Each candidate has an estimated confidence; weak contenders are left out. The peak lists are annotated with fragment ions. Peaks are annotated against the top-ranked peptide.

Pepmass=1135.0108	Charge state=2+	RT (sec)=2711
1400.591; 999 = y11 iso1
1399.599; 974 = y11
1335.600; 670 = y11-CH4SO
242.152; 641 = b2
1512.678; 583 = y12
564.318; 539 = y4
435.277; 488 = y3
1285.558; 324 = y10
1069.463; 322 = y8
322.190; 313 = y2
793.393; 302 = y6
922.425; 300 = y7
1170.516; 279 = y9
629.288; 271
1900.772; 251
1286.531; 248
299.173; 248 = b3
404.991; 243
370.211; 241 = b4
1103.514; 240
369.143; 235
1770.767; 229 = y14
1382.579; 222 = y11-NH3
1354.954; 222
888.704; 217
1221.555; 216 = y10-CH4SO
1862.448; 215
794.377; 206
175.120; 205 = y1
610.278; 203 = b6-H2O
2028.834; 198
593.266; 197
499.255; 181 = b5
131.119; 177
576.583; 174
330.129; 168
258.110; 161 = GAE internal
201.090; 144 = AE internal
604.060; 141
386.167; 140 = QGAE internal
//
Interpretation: LQGAEEEINDTM(ox)ENDELFR 99%
Chemical formula: C93H145N25O39S | Calculated mass: 2267.9852 Da | Mass error: +9.6 ppm | Neutral mass: 2268.007 Da

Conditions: The sample was obtained from Homo sapiens. The digesting enzyme was trypsin. Dissociation method: HCD.